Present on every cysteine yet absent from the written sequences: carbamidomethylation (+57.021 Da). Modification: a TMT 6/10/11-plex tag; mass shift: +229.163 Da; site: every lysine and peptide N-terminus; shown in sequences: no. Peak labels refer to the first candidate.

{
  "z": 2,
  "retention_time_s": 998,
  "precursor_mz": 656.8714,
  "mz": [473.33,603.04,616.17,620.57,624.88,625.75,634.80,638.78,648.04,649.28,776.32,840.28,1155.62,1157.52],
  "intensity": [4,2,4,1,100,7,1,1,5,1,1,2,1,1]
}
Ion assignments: y2 +PK (473.33), precursor-H2O²⁺ (648.04)
Hits:
1. TTM[+15.9949]NFPK 0.90
PTMs: oxidation on M3
Mass error: +1.5 ppm
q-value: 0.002
Protein: Regulator of microtubule dynamics protein 2 (Rmdn2, Q8BSE0)
Location: 35-41
Stretches of unproven order: T1-F5, P6-K7

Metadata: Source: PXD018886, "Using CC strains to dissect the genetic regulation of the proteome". The sample analysed here came from Mus musculus. Liver lysed in urea/EPPS, reduced, alkylated, Lys-C/trypsin digested, TMT11plex labelled with pooled reference channel, basic pH reversed-phase fractionation (12 of 24 fractions), nanoLC on Accucore C18, Orbitrap Fusion Lumos SPS-MS3. The sample: material: liver; strain: Collaborative Cross inbred strains (mixed); mixed: 10 Collaborative Cross mice of both sexes plus pooled reference channel. Proteins were cut into peptides with trypsin. How were the spectra acquired? On Orbitrap Fusion Lumos, using CID. MS2 resolution: low (0.5 m/z tolerance).